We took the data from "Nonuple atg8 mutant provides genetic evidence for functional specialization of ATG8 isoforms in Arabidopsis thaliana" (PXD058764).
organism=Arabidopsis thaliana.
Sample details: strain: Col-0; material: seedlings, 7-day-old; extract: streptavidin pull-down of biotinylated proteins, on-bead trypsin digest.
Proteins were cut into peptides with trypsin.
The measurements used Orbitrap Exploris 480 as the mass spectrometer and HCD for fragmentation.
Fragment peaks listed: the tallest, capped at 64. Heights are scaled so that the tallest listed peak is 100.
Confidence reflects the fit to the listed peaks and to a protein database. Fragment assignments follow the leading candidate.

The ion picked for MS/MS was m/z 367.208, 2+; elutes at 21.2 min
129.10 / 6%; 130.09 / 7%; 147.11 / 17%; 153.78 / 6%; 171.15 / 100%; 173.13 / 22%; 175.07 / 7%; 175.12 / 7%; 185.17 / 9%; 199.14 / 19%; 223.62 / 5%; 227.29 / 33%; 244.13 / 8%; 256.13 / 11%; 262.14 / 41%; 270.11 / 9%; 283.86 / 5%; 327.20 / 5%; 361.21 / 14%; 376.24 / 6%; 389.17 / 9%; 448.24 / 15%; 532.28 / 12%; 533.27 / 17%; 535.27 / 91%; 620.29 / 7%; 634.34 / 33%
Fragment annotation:
147.11,y1
262.14,y2
361.21,y3
448.24,y4
535.27,y5
634.34,y6
199.14,b2
129.10,y1-H2O
130.09,y1-NH3
244.13,y2-H2O
171.15,a2
175.07,int. SS
389.17,int. SSVD
Top candidate: VVSSVDK (almost certain)
Modified residues: none; Elemental formula: C31H56N8O12; Explained intensity: 71%; Bond coverage: 6 of 6; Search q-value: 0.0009; Observed mass: 732.401 Da; Order not fixed by the main ion series: none